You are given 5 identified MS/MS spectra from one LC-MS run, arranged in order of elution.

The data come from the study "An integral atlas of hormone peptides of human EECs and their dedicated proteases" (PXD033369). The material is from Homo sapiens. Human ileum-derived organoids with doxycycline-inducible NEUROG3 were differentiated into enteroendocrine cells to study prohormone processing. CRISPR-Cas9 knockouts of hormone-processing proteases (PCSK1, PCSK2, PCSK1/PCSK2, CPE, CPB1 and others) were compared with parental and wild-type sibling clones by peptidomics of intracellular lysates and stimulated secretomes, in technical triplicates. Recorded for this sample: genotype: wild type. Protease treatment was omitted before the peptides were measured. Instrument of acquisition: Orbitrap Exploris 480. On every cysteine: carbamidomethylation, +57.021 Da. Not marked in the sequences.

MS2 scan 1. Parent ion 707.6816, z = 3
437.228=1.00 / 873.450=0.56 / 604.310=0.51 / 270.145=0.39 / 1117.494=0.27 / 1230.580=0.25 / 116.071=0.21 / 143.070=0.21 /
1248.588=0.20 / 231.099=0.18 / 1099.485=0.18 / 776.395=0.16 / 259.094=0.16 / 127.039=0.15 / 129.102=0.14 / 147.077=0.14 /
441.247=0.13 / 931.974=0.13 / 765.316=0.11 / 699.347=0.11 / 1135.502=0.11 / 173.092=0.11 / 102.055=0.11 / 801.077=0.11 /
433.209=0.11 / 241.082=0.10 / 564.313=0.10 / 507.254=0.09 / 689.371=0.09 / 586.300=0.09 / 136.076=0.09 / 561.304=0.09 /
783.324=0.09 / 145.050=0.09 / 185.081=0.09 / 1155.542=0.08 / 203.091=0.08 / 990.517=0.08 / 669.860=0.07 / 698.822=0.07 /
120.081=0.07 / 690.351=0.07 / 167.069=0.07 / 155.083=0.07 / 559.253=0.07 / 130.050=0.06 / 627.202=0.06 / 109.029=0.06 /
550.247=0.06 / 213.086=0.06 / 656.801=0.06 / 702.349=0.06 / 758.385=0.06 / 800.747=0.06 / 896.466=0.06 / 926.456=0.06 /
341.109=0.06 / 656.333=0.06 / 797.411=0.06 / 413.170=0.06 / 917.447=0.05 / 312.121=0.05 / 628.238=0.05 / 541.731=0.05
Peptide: EEATNTHPPASLPSQKYPGP [0.99]
Peak annotations:
437.228=1.00 "y8^2" / 873.450=0.56 "y8" / 604.310=0.51 "internal PSQKY" / 270.145=0.39 "y3" / 1117.494=0.27 "b11-H2O" / 1230.580=0.25 "b12-H2O" / 116.071=0.21 "y1" / 143.070=0.21 "none" /
1248.588=0.20 "b12" / 231.099=0.18 "a2" / 1099.485=0.18 "none" / 776.395=0.16 "y7" / 259.094=0.16 "b2" / 127.039=0.15 "none" / 129.102=0.14 "none" / 147.077=0.14 "none" /
441.247=0.13 "internal PSQK" / 931.974=0.13 "y18^2" / 765.316=0.11 "b7-H2O" / 699.347=0.11 "none" / 1135.502=0.11 "b11" / 173.092=0.11 "y2" / 102.055=0.11 "a1" / 801.077=0.11 "none" /
433.209=0.11 "y4" / 241.082=0.10 "b2-H2O" / 564.313=0.10 "none" / 507.254=0.09 "internal SQKY" / 689.371=0.09 "y6" / 586.300=0.09 "none" / 136.076=0.09 "imm Y" / 561.304=0.09 "y5" /
783.324=0.09 "b7" / 145.050=0.09 "none" / 185.081=0.09 "none" / 1155.542=0.08 "none" / 203.091=0.08 "none" / 990.517=0.08 "none" / 669.860=0.07 "y13^2" / 698.822=0.07 "none" /
120.081=0.07 "none" / 690.351=0.07 "none" / 167.069=0.07 "none" / 155.083=0.07 "y2-H2O" / 559.253=0.07 "b11-H2O^2" / 130.050=0.06 "none" / 627.202=0.06 "none" / 109.029=0.06 "none" /
550.247=0.06 "none" / 213.086=0.06 "none" / 656.801=0.06 "none" / 702.349=0.06 "none" / 758.385=0.06 "y7-H2O" / 800.747=0.06 "none" / 896.466=0.06 "y17^2" / 926.456=0.06 "b17^2" /
341.109=0.06 "none" / 656.333=0.06 "none" / 797.411=0.06 "none" / 413.170=0.06 "b4-H2O" / 917.447=0.05 "b17-H2O^2" / 312.121=0.05 "b3-H2O" / 628.238=0.05 "none" / 541.731=0.05 "none"

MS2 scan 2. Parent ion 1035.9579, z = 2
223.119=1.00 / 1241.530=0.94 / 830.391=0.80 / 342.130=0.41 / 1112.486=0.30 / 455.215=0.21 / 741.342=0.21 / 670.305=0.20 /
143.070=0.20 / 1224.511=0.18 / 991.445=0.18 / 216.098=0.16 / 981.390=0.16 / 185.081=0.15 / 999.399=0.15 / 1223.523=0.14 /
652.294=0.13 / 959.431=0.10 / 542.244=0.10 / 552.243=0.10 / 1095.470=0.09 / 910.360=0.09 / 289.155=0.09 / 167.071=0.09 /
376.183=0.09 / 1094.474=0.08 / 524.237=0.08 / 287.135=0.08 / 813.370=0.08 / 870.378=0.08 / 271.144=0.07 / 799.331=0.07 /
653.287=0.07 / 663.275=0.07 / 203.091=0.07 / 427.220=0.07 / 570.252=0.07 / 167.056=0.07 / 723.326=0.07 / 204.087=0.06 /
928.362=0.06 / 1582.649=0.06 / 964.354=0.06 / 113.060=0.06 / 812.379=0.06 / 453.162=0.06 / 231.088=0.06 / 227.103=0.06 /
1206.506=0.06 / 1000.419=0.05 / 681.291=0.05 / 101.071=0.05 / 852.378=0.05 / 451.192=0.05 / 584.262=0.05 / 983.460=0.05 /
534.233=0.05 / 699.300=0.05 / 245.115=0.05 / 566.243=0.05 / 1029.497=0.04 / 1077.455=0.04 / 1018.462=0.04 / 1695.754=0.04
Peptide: EPNQTENDALEPEDLSQAA [0.99]
Peak annotations:
223.119=1.00 "none" / 1241.530=0.94 "b11" / 830.391=0.80 "y8" / 342.130=0.41 "internal PED" / 1112.486=0.30 "b10" / 455.215=0.21 "internal PEDL" / 741.342=0.21 "none" / 670.305=0.20 "internal PEDLSQ" /
143.070=0.20 "none" / 1224.511=0.18 "b11-NH3" / 991.445=0.18 "none" / 216.098=0.16 "internal SQ" / 981.390=0.16 "b9-H2O" / 185.081=0.15 "none" / 999.399=0.15 "b9" / 1223.523=0.14 "b11-H2O" /
652.294=0.13 "none" / 959.431=0.10 "y9" / 542.244=0.10 "internal PEDLS" / 552.243=0.10 "b5-H2O" / 1095.470=0.09 "b10-H2O isotope" / 910.360=0.09 "b8-H2O" / 289.155=0.09 "none" / 167.071=0.09 "none" /
376.183=0.09 "y4" / 1094.474=0.08 "b10-H2O" / 524.237=0.08 "none" / 287.135=0.08 "internal SQA" / 813.370=0.08 "y8-NH3" / 870.378=0.08 "none" / 271.144=0.07 "none" / 799.331=0.07 "none" /
653.287=0.07 "none" / 663.275=0.07 "none" / 203.091=0.07 "none" / 427.220=0.07 "none" / 570.252=0.07 "b5" / 167.056=0.07 "none" / 723.326=0.07 "none" / 204.087=0.06 "none" /
928.362=0.06 "b8" / 1582.649=0.06 "b14" / 964.354=0.06 "none" / 113.060=0.06 "none" / 812.379=0.06 "y8-H2O" / 453.162=0.06 "none" / 231.088=0.06 "none" / 227.103=0.06 "b2" /
1206.506=0.06 "none" / 1000.419=0.05 "none" / 681.291=0.05 "b6-H2O" / 101.071=0.05 "imm Q" / 852.378=0.05 "none" / 451.192=0.05 "b4-H2O" / 584.262=0.05 "none" / 983.460=0.05 "none" /
534.233=0.05 "none" / 699.300=0.05 "b6" / 245.115=0.05 "none" / 566.243=0.05 "none" / 1029.497=0.04 "none" / 1077.455=0.04 "none" / 1018.462=0.04 "none" / 1695.754=0.04 "none"

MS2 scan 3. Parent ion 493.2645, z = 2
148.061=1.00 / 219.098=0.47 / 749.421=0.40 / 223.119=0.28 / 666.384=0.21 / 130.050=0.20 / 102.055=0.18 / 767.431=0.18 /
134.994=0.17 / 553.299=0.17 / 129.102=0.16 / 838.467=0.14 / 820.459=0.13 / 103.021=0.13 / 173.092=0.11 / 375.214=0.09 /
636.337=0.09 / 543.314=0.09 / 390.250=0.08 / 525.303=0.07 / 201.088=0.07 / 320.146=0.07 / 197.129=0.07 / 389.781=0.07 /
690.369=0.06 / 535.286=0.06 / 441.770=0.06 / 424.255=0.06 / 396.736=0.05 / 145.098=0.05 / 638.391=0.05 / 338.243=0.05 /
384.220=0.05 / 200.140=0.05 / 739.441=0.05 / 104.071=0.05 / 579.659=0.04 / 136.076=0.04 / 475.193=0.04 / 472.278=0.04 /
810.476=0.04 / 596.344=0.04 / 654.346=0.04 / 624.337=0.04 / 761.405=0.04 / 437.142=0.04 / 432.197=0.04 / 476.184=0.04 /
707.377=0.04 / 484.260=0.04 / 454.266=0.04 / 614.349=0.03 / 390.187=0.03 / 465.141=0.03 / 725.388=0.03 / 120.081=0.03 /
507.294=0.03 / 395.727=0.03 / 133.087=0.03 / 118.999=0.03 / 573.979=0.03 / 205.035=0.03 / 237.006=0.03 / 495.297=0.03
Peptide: [Gln->pyro-Glu]-QLAKELTAE [0.99]
Peak annotations:
148.061=1.00 "y1" / 219.098=0.47 "y2" / 749.421=0.40 "b7-H2O" / 223.119=0.28 "none" / 666.384=0.21 "b6" / 130.050=0.20 "y1-H2O" / 102.055=0.18 "imm E" / 767.431=0.18 "b7" /
134.994=0.17 "none" / 553.299=0.17 "b5" / 129.102=0.16 "none" / 838.467=0.14 "b8" / 820.459=0.13 "b8-H2O" / 103.021=0.13 "none" / 173.092=0.11 "internal TA" / 375.214=0.09 "b7-H2O^2" /
636.337=0.09 "none" / 543.314=0.09 "none" / 390.250=0.08 "none" / 525.303=0.07 "a5" / 201.088=0.07 "y2-H2O" / 320.146=0.07 "y3" / 197.129=0.07 "a2" / 389.781=0.07 "none" /
690.369=0.06 "y6" / 535.286=0.06 "b5-H2O" / 441.770=0.06 "none" / 424.255=0.06 "b4" / 396.736=0.05 "none" / 145.098=0.05 "internal TA-CO" / 638.391=0.05 "a6" / 338.243=0.05 "none" /
384.220=0.05 "b7^2" / 200.140=0.05 "internal AK" / 739.441=0.05 "a7" / 104.071=0.05 "none" / 579.659=0.04 "none" / 136.076=0.04 "none" / 475.193=0.04 "none" / 472.278=0.04 "internal KELT" /
810.476=0.04 "a8" / 596.344=0.04 "none" / 654.346=0.04 "none" / 624.337=0.04 "none" / 761.405=0.04 "y7" / 437.142=0.04 "none" / 432.197=0.04 "none" / 476.184=0.04 "none" /
707.377=0.04 "none" / 484.260=0.04 "precursor-H2O^2" / 454.266=0.04 "none" / 614.349=0.03 "none" / 390.187=0.03 "none" / 465.141=0.03 "none" / 725.388=0.03 "none" / 120.081=0.03 "none" /
507.294=0.03 "none" / 395.727=0.03 "none" / 133.087=0.03 "none" / 118.999=0.03 "none" / 573.979=0.03 "none" / 205.035=0.03 "none" / 237.006=0.03 "none" / 495.297=0.03 "none"

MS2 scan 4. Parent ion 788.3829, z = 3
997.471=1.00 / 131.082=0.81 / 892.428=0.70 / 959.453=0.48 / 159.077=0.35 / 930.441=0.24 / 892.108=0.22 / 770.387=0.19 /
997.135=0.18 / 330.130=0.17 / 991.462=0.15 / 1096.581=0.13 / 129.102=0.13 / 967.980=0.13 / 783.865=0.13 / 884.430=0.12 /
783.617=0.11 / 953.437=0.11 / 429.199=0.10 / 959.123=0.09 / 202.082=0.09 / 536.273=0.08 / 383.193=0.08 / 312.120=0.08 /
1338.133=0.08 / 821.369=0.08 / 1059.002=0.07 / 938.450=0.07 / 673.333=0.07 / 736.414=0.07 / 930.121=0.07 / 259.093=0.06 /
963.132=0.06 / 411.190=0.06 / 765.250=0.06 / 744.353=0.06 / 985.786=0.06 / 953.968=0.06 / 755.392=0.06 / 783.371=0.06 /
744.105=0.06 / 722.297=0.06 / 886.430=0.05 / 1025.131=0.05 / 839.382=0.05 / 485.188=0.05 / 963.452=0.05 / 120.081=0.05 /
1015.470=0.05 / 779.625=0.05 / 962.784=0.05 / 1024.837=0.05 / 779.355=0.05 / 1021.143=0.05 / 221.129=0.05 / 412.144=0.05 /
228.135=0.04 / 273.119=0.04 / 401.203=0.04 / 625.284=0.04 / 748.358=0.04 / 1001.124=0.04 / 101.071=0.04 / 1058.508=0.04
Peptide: EEAVPEEEGPTVVLNPHPSLGY [0.90]
Peak annotations:
997.471=1.00 "none" / 131.082=0.81 "none" / 892.428=0.70 "none" / 959.453=0.48 "none" / 159.077=0.35 "none" / 930.441=0.24 "none" / 892.108=0.22 "none" / 770.387=0.19 "y7" /
997.135=0.18 "none" / 330.130=0.17 "b3" / 991.462=0.15 "none" / 1096.581=0.13 "y10" / 129.102=0.13 "none" / 967.980=0.13 "y18^2" / 783.865=0.13 "none" / 884.430=0.12 "y8" /
783.617=0.11 "none" / 953.437=0.11 "none" / 429.199=0.10 "b4" / 959.123=0.09 "none" / 202.082=0.09 "none" / 536.273=0.08 "y5" / 383.193=0.08 "none" / 312.120=0.08 "b3-H2O" /
1338.133=0.08 "none" / 821.369=0.08 "none" / 1059.002=0.07 "none" / 938.450=0.07 "none" / 673.333=0.07 "y6" / 736.414=0.07 "none" / 930.121=0.07 "none" / 259.093=0.06 "b2" /
963.132=0.06 "none" / 411.190=0.06 "b4-H2O" / 765.250=0.06 "none" / 744.353=0.06 "none" / 985.786=0.06 "none" / 953.968=0.06 "b18-H2O^2" / 755.392=0.06 "none" / 783.371=0.06 "none" /
744.105=0.06 "none" / 722.297=0.06 "none" / 886.430=0.05 "none" / 1025.131=0.05 "none" / 839.382=0.05 "none" / 485.188=0.05 "internal PEEE" / 963.452=0.05 "none" / 120.081=0.05 "none" /
1015.470=0.05 "none" / 779.625=0.05 "none" / 962.784=0.05 "none" / 1024.837=0.05 "none" / 779.355=0.05 "none" / 1021.143=0.05 "none" / 221.129=0.05 "none" / 412.144=0.05 "none" /
228.135=0.04 "none" / 273.119=0.04 "none" / 401.203=0.04 "a4" / 625.284=0.04 "none" / 748.358=0.04 "none" / 1001.124=0.04 "none" / 101.071=0.04 "none" / 1058.508=0.04 "none"

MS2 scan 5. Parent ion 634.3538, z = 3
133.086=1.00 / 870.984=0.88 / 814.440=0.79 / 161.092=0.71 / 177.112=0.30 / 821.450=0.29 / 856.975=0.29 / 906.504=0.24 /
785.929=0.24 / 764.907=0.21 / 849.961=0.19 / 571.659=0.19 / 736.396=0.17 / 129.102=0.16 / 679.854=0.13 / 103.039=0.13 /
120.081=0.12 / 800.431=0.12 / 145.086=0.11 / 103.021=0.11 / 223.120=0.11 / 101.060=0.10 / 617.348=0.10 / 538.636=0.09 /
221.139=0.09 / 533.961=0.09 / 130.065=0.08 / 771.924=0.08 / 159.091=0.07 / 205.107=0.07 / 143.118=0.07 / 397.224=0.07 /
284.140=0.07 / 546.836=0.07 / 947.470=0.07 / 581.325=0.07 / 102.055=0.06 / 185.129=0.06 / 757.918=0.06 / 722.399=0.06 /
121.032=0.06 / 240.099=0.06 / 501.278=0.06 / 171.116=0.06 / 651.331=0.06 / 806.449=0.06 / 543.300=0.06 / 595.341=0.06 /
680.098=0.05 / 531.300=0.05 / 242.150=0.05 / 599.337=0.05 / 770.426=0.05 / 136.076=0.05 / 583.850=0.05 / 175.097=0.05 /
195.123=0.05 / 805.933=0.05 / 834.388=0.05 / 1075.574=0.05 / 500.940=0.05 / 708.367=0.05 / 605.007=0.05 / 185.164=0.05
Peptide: [Gln->pyro-Glu]-QQATEHRLKPWLVGLAA [0.99]
Peak annotations:
133.086=1.00 "none" / 870.984=0.88 "b15^2" / 814.440=0.79 "b14^2" / 161.092=0.71 "y2" / 177.112=0.30 "none" / 821.450=0.29 "none" / 856.975=0.29 "none" / 906.504=0.24 "b16^2" /
785.929=0.24 "b13^2" / 764.907=0.21 "none" / 849.961=0.19 "none" / 571.659=0.19 "none" / 736.396=0.17 "b12^2" / 129.102=0.16 "none" / 679.854=0.13 "b11^2" / 103.039=0.13 "none" /
120.081=0.12 "none" / 800.431=0.12 "none" / 145.086=0.11 "none" / 103.021=0.11 "none" / 223.120=0.11 "none" / 101.060=0.10 "none" / 617.348=0.10 "none" / 538.636=0.09 "none" /
221.139=0.09 "none" / 533.961=0.09 "none" / 130.065=0.08 "none" / 771.924=0.08 "none" / 159.091=0.07 "imm W" / 205.107=0.07 "none" / 143.118=0.07 "none" / 397.224=0.07 "internal PWL" /
284.140=0.07 "none" / 546.836=0.07 "none" / 947.470=0.07 "b8" / 581.325=0.07 "none" / 102.055=0.06 "imm E" / 185.129=0.06 "none" / 757.918=0.06 "none" / 722.399=0.06 "none" /
121.032=0.06 "none" / 240.099=0.06 "b2" / 501.278=0.06 "none" / 171.116=0.06 "none" / 651.331=0.06 "none" / 806.449=0.06 "none" / 543.300=0.06 "none" / 595.341=0.06 "none" /
680.098=0.05 "none" / 531.300=0.05 "none" / 242.150=0.05 "internal GLA" / 599.337=0.05 "none" / 770.426=0.05 "none" / 136.076=0.05 "none" / 583.850=0.05 "none" / 175.097=0.05 "none" /
195.123=0.05 "none" / 805.933=0.05 "b14-NH3^2" / 834.388=0.05 "b7" / 1075.574=0.05 "b9" / 500.940=0.05 "none" / 708.367=0.05 "none" / 605.007=0.05 "none" / 185.164=0.05 "none"